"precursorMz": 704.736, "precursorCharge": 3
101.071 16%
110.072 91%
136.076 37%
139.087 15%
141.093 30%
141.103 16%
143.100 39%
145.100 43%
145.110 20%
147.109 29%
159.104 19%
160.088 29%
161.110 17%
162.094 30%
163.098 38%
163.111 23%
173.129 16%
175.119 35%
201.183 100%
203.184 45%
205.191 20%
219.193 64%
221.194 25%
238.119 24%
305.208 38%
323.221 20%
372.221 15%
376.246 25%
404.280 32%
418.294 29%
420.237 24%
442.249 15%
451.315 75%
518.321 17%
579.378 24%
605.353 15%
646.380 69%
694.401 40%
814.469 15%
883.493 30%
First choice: (itraq8)-VNQPASFAVSLN(deam)GAK(itraq8) (confidence 0.98)
Elemental formula: C80[13C]14H154N24[15N]2O28; Intensity explained: 24%; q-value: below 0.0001; Protein's organism: Homo sapiens; Observed mass: 2111.186 Da; Order not shown by the fragments: P4-A5, S6-L11, G13-A14
Peak labels: 451.315 [y1], 646.380 [b3], 694.401 [y4], 404.280 [b1], 883.493 [b6-18], 579.378 [y3], 518.321 [b2], 101.071 [imm(Q)], 814.469 [b5]

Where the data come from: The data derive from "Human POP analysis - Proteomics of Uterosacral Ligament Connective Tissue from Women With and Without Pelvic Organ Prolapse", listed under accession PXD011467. Organism of origin: Homo sapiens. The sample: material: uterosacral ligament connective tissue. Digestion: trypsin. Run on Q Exactive.